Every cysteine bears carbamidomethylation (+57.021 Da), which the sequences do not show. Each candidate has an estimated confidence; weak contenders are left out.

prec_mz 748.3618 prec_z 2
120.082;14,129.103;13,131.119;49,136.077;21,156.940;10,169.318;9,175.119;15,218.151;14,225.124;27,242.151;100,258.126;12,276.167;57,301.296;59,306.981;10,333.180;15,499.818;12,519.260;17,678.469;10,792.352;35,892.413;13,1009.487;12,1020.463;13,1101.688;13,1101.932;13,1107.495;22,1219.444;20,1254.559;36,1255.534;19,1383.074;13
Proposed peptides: {"LQFSEVGTDWDAK": "confident"}
Modified residues: none; Formula: C67H98N16O23; Monoisotopic mass: 1494.6991 Da; Error: +6.7 ppm; Intensity explained: 45%; Backbone bonds with an ion: 7 of 12; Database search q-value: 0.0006; Organism: Homo sapiens
Peak assignments: imm. F = 120.082 | y1-H2O = 129.103 | y2 = 218.151 | b2-NH3 = 225.124 | b2 = 242.151 | y3 = 333.180 | y4 = 519.260 | y7 = 792.352 | y9 = 1020.463 | y10 = 1107.495 | y11 = 1254.559

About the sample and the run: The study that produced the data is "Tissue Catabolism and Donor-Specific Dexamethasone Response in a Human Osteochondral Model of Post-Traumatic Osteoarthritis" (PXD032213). Taxon: Homo sapiens. Recorded for this sample: material: explant culture medium; clinical group: normal (Collins grade 0-1); treatment: no treatment; time: pooled medium days 3-21; medium: low-glucose phenol red-free DMEM. The proteins had been digested by trypsin. Instrument: Q Exactive HF-X (fragmentation by HCD).